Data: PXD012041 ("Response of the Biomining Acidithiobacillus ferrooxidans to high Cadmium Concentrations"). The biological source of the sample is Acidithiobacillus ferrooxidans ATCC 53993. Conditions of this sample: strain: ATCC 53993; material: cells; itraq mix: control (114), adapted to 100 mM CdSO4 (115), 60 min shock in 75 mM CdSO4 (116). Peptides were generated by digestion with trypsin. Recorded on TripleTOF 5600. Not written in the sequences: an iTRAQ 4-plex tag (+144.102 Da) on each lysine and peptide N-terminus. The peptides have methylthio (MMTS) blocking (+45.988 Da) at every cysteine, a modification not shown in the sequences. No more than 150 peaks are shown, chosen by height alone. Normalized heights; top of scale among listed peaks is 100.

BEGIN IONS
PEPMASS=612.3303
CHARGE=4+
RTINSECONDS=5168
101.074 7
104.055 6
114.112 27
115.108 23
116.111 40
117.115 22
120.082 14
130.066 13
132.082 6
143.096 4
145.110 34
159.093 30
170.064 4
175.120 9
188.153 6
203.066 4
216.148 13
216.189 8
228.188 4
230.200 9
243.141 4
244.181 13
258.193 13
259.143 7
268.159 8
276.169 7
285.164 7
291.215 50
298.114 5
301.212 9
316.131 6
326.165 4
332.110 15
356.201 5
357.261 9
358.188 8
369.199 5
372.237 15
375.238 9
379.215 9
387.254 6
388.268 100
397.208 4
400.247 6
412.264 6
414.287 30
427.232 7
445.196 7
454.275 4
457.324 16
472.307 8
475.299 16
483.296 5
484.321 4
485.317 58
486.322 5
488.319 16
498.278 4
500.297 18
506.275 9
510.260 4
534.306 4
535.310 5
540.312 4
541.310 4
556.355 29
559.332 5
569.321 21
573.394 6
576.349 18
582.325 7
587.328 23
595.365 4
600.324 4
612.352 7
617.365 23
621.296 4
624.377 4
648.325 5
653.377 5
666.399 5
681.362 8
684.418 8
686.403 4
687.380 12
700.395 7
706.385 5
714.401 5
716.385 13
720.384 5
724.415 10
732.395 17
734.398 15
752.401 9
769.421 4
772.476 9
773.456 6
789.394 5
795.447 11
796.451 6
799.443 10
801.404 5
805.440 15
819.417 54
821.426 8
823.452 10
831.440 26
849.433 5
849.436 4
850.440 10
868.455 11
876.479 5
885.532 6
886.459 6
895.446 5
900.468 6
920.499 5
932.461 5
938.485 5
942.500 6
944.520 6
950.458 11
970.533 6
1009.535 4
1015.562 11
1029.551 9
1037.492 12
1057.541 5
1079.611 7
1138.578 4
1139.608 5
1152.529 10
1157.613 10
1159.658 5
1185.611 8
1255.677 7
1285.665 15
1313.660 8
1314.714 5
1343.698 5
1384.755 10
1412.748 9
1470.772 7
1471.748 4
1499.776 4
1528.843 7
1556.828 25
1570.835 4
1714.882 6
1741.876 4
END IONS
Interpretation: VQQSFAAGARPGIEWQTSPK
Assignment confidence: 99%
Modified residues: only the fixed ones
Elemental formula: C104[13C]6H172N30[15N]2O31
Error: -3.6 ppm
Share of listed intensity explained: 38%
Bonds covered: 14 of 19
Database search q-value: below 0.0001
Protein: Host attachment protein (DN052_05630, A0A2W1KT47)
Protein's organism: Acidithiobacillus ferrooxidans
Stretches of unproven order: G8-G12, W15-Q16
Peak assignments: tag reporter at 114.112; tag reporter at 115.108; tag reporter at 116.111; tag reporter at 117.115; imm(F) at 120.082; cleaved tag at 145.110; imm(W) at 159.093; b1 at 244.181; y1 at 291.215; b2 at 372.237; y2 at 388.268; int PGIE at 397.208; a3 at 472.307; y3 at 475.299; b3 at 500.297; y7(2+) at 510.260; y4-NH3 at 559.332; b4-H2O at 569.321; y4 at 576.349; b4 at 587.328; y5-H2O at 686.403; y5-NH3 at 687.380; b13(2+) at 714.401; b5-H2O at 716.385; b5 at 734.398; b6 at 805.440; b7 at 876.479; y18-NH3(2+) at 1029.551; b12 at 1314.714; a14 at 1528.843; b14 at 1556.828; y13 at 1570.835
Further peaks fit a co-eluting peptide: LVGAAQDSMSDEIVTR (3+), giving y1 at 175.120; y2 at 276.169; b2 at 357.261; y3 at 375.238; b3 at 414.287; y4 at 488.319; y5 at 617.365; b6 at 684.418; y6 at 732.395; b7 at 799.443; y8 at 950.458; y9 at 1037.492; y10 at 1152.529